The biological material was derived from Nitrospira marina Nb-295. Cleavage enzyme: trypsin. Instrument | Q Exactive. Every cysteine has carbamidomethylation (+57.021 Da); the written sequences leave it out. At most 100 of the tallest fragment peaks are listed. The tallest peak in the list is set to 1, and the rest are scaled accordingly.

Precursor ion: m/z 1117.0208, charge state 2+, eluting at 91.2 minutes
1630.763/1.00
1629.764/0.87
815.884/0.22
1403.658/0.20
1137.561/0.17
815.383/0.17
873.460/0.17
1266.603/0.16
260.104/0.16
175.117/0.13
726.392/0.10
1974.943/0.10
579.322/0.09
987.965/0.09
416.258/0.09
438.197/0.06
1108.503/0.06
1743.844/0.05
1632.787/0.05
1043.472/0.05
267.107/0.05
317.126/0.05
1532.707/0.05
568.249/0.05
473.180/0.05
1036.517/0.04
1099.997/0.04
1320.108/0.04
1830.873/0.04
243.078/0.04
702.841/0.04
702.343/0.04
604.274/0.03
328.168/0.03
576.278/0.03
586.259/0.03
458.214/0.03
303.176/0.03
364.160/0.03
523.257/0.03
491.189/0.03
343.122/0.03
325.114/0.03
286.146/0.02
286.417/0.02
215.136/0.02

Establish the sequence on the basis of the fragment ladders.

Converting the precursor at m/z 1117.0208 (2+) to neutral mass gives 2232.027 Da.

y ladder (C-terminus first), start = water + proton (19.018):
y1 175.117: +156.099 = R
y2 303.176: +128.059 = Q
y3 416.258: +113.082 = L/I
y4 579.322: +163.064 = Y
y5 726.392: +147.070 = F
y6 873.460: +147.068 = F
y7 1036.517: +163.057 = Y
y8 1137.561: +101.044 = T
y9 1266.603: +129.042 = E
y10 1403.658: +137.055 = H
y11 1532.707: +129.049 = E
y12 1629.764: +97.057 = P
Last y ion to MH+: 603.27 = a gap (residues unknown)

Take a proton (1.007) as the start and read the b series from the N-terminus:
b2 260.104: +259.097 = possibly C(+57.02) + V, or M + Q
b3 317.126: +57.022 = G
b5 491.189: +174.063 = a mass that would fit S + S
b6 604.274: +113.085 = L/I

What the steps support is (259.097 Da)G(174.063 Da)LPEHETYFFYLQR; they leave the rest open. I and L are not distinguished.

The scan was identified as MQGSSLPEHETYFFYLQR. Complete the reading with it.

259.097: MQ, 259.099 by calculation
174.063: SS, 174.064 by calculation
Whole peptide: calculated 2232.031 Da, measured 2232.027.

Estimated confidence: 0.99
Identified fragments: y1 (175.12), y2 (303.18), y3 (416.26), y4 (579.32), y5 (726.39), y6 (873.46), y7 (1036.52), y8 (1137.56), y9 (1266.60), y10 (1403.66), y10++ (702.34), y11 (1532.71), y12 (1629.76), y12++ (815.38), b2 (260.10), b3 (317.13), b5 (491.19), b6 (604.27), y2-NH3 (286.15), b2-NH3 (243.08), b5-H2O (473.18), b6-H2O (586.26), a6 (576.28), prec-NH3++ (1108.50), int EH (267.11), int PEH (364.16), y10++ 13C (702.84), y12++ 13C (815.88), y12 13C (1630.76)